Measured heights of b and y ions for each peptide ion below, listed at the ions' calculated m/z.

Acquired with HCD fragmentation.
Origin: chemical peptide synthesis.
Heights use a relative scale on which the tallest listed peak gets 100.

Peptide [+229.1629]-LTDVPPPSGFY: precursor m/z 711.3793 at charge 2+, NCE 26
182.081;3 y1
329.150;6 y2
559.329;21 b3
570.256;4 y5
658.397;100 b4
667.309;13 y6
755.450;19 b5
764.361;45 y7
852.503;3 b6
1036.588;7 b8
1093.609;23 b9
1240.677;2 b10

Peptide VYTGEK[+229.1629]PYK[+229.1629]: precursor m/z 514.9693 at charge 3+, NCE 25
263.139;21 b2
318.700;17 y3²⁺
364.187;5 b3
376.276;7 y1
454.258;11 b6²⁺
497.328;15 y4²⁺
539.339;4 y2
550.251;1 b5
561.850;6 y5²⁺
590.361;29 y6²⁺
636.392;62 y3
640.884;100 y7²⁺
722.416;12 y8²⁺
907.509;5 b6

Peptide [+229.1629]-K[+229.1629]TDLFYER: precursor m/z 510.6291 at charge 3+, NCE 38
175.119;69 y1
294.218;6 b1²⁺
304.162;3 y2
344.742;2 b2²⁺
402.255;100 b3²⁺
458.797;31 b4²⁺
467.225;6 y3
532.331;43 b5²⁺
613.863;15 b6²⁺
614.293;6 y4
678.384;20 b7²⁺
727.377;37 y5
803.503;3 b3
842.404;4 y6
916.587;2 b4
943.452;5 y7

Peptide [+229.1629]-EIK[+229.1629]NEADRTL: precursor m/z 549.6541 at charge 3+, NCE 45
132.102;15 y1
233.150;16 y2
359.213;79 b1
389.251;89 y3
415.281;30 b3²⁺
472.297;79 b2
504.278;8 y4
536.824;71 b5²⁺
572.342;24 b6²⁺
575.315;34 y5
588.333;19 y8²⁺
629.856;100 b7²⁺
644.875;11 y9²⁺
704.357;5 y6
818.400;11 y7

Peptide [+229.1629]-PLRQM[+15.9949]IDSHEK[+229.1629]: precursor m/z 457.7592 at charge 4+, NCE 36
298.708;7 b3²⁺
321.692;24 y3²⁺
362.737;4 b4²⁺
365.208;35 y4²⁺
376.276;63 y1
422.722;4 y5²⁺
436.255;5 b5²⁺
440.307;6 b2
479.264;3 y6²⁺
484.920;2 b10³⁺
492.797;2 b6²⁺
505.318;100 y2
550.310;50 b7²⁺
593.826;25 b8²⁺
596.408;3 b3
642.377;4 y3
662.356;2 b9²⁺
729.409;4 y4
844.436;2 y5

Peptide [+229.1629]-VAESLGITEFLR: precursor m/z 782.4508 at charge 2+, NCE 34
175.119;51 y1
288.203;9 y2
329.239;83 b1
400.276;31 b2
418.237;16 y7²⁺
435.271;47 y3
529.318;48 b3
564.314;5 y4
616.350;27 b4
665.362;11 y5
729.434;27 b5
778.446;7 y6
786.456;53 b6
835.467;26 y7
899.540;31 b7
948.551;17 y8
1000.588;15 b8
1035.583;51 y9
1129.630;36 b9
1164.626;23 y10
1235.663;100 y11
1276.699;13 b10
1389.783;20 b11

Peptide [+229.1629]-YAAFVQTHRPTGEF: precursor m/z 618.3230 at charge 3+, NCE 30
166.086;31 y1
295.129;1 y2
352.150;1 y3
393.234;4 b1
422.209;12 y7²⁺
453.198;1 y4
464.271;6 b2
472.733;11 y8²⁺
535.308;49 b3
536.762;4 y9²⁺
550.251;16 y5
574.309;4 b8²⁺
586.296;7 y10²⁺
652.359;32 b9²⁺
682.376;100 b4
706.352;19 y6
730.868;2 y13²⁺
751.409;5 b11²⁺
779.920;10 b12²⁺
781.445;38 b5
843.411;32 y7
844.441;52 b13²⁺
909.503;11 b6
944.458;40 y8
1010.551;6 b7
1072.517;23 y9
1171.585;3 y10

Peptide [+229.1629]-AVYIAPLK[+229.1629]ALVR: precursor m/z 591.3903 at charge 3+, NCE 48
175.119;65 y1
274.187;7 y2
301.207;79 b1
387.271;7 y3
400.276;89 b2
458.309;11 y4
513.355;9 y7²⁺
548.874;4 y8²⁺
563.339;100 b3
657.931;4 b8²⁺
676.423;36 b4
693.450;2 b9²⁺
747.460;32 b5
815.566;4 y5
957.597;3 b7
1025.703;16 y7
1096.740;14 y8
1209.824;7 y9
1372.888;6 y10

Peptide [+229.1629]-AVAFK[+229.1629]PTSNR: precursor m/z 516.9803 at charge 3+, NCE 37
175.119;100 y1
289.162;2 y2
301.207;17 b1
376.194;2 y3
400.276;13 b2
466.280;3 y6²⁺
471.313;16 b3
477.242;2 y4
488.323;58 b5²⁺
539.814;4 y7²⁺
574.294;27 y5
575.333;18 y8²⁺
587.373;8 b7²⁺
618.381;10 b4
624.867;18 y9²⁺
630.889;7 b8²⁺
687.911;23 b9²⁺
1078.621;4 y7
1149.658;6 y8

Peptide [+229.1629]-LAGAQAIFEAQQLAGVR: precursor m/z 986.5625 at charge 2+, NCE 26
175.119;47 y1
274.187;3 y2
331.209;23 y3
343.254;100 b1
402.246;19 y4
414.291;74 b2
471.313;26 b3
515.330;13 y5
542.350;52 b4
643.389;13 y6
670.409;61 b5
741.446;60 b6
771.447;15 y7
842.484;55 y8
854.530;82 b7
971.527;30 y9
1001.598;27 b8
1118.595;66 y10
1130.641;38 b9
1201.678;15 b10
1231.679;34 y11
1302.716;38 y12
1329.736;11 b11
1430.775;28 y13
1457.795;9 b12
1501.812;11 y14
1558.834;40 y15
1570.879;11 b13
1629.871;48 y16
1641.916;11 b14
1698.938;3 b15